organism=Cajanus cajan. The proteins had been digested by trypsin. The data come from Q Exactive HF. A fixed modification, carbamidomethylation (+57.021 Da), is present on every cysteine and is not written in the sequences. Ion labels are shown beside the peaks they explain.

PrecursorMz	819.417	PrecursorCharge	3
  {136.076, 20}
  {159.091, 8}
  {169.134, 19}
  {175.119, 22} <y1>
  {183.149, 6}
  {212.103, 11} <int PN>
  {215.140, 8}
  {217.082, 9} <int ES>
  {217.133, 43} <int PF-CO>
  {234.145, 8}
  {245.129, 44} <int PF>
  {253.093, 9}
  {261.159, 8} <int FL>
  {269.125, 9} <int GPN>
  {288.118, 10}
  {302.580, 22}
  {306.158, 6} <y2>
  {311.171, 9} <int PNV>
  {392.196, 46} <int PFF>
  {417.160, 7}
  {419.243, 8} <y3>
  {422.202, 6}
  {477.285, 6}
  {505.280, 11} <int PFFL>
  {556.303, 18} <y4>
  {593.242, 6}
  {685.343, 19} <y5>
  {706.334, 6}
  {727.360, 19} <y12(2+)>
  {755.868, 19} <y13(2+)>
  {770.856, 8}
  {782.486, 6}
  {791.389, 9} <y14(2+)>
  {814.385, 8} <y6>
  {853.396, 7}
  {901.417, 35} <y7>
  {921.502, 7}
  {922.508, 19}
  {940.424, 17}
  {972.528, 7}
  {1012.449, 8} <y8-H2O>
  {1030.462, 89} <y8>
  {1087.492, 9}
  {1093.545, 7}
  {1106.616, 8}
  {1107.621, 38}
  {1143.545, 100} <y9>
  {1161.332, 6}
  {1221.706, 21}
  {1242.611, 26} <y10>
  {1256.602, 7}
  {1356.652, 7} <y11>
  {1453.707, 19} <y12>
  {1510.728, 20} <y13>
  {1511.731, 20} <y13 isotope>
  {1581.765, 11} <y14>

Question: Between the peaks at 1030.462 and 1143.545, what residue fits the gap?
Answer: Between the peaks lies a gap of 113.083, matching leucine or isoleucine (L/I), for which the residue mass is 113.084.

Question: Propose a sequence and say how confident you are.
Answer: GAEPFFLLAGPNVIESEEHIMR
Conf.: firm

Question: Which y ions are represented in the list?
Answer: y1, y2, y3, y4, y5, y6, y7, y8, y9, y10, y11, y12, y13 and y14.